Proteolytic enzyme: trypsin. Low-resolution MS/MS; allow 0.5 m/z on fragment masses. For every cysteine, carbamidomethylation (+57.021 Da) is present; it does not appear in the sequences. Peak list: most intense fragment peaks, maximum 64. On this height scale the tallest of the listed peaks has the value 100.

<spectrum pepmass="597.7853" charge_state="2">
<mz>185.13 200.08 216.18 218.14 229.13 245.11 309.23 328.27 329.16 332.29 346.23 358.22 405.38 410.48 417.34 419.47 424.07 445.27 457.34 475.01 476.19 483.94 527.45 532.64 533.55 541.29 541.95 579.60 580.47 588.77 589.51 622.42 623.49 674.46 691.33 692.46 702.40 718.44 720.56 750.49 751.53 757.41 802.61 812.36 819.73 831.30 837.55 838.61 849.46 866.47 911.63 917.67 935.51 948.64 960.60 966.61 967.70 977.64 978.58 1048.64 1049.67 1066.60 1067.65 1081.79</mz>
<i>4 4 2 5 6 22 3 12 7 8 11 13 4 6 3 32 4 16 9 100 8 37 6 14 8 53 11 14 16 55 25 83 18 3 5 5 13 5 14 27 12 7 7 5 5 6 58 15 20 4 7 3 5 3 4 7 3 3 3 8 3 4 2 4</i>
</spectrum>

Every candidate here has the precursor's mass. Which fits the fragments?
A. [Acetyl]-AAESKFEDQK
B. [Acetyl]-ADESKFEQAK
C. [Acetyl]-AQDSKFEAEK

The answer is B. Matched fragment ions of the b and y series: 4 for A, 18 for B and 8 for C.

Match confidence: 99%
Matched peaks: 475.01 -> y8-H2O++, 622.42 -> y5, 837.55 -> y7, 588.77 -> p-H2O++, 541.29 -> y9++, 483.94 -> y8++, 419.47 -> y7++, 750.49 -> y6, 849.46 -> b7, 623.49 -> y5 isotope, 445.27 -> b4, 838.61 -> y7 isotope, 358.22 -> b3, 702.40 -> b6-H2O, 751.53 -> y6 isotope, 328.27 -> y3-H2O, 346.23 -> y3, 457.34 -> y4-H2O, 1048.64 -> b9, 966.61 -> y8, 229.13 -> b2, 218.14 -> y2, 977.64 -> b8, 948.64 -> y8-H2O, 417.34 -> a4, 1049.67 -> b9 isotope, 967.70 -> y8 isotope